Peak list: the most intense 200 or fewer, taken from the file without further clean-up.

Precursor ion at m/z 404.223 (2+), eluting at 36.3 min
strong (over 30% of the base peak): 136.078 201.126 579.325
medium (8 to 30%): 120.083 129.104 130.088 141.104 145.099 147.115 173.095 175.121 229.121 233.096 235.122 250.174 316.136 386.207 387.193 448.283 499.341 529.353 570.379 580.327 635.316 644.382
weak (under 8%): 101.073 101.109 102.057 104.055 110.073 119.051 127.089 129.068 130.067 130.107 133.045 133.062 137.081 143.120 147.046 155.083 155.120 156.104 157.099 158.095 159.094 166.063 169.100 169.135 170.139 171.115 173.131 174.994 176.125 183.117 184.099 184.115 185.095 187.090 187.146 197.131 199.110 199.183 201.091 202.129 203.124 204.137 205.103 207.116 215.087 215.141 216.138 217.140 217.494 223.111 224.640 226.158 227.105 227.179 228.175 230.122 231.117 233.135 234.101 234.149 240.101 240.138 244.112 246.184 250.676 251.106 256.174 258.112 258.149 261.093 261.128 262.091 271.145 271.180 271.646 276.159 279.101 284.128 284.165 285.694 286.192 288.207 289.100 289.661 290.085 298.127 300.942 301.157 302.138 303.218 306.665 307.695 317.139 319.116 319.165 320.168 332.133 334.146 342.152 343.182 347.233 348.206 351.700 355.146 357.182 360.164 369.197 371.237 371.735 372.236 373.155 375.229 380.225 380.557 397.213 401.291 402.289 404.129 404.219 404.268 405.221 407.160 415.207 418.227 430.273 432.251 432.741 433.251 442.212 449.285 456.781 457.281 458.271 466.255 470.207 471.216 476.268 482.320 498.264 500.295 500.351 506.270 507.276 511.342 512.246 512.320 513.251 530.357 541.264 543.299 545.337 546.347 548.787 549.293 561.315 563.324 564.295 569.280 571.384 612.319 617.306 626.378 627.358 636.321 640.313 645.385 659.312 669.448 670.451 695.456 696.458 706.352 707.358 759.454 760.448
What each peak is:
  201.126 a2
  579.325 y5
  129.104 y1-H2O
  147.115 y1
  448.283 y4
  229.121 b2
  316.136 internal MTT-H2O
  580.327 y5 isotope
  130.088 y1-NH3
  246.184 y2
  347.233 y3
  202.129 a2 isotope
  561.315 y5-H2O
  104.055 immonium M
  334.146 internal MTT
  360.164 b3
  449.285 y4 isotope
  228.175 y2-H2O
  342.152 b3-H2O
  130.107 y1-H2O isotope
  101.109 immonium K
  317.139 internal MTT-H2O isotope
  230.122 b2 isotope
  430.273 y4-H2O
Suggested sequence: DIMTTVK (very strong, 98%)
Modifications: none | Explained intensity: 30% | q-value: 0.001 | Protein: Exodeoxyribonuclease 7 large subunit (xseA, A0A2R8A1P5) | Location: 152-158 | Taxon: Carnobacterium divergens | Order not fixed by the main ion series: D1-I2

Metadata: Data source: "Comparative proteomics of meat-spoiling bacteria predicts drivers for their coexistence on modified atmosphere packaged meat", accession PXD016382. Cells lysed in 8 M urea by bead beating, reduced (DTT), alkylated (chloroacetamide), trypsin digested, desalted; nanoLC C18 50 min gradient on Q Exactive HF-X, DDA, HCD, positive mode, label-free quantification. Protease for the digest: trypsin. Tandem mass spectra were obtained on Q Exactive HF-X by means of HCD fragmentation.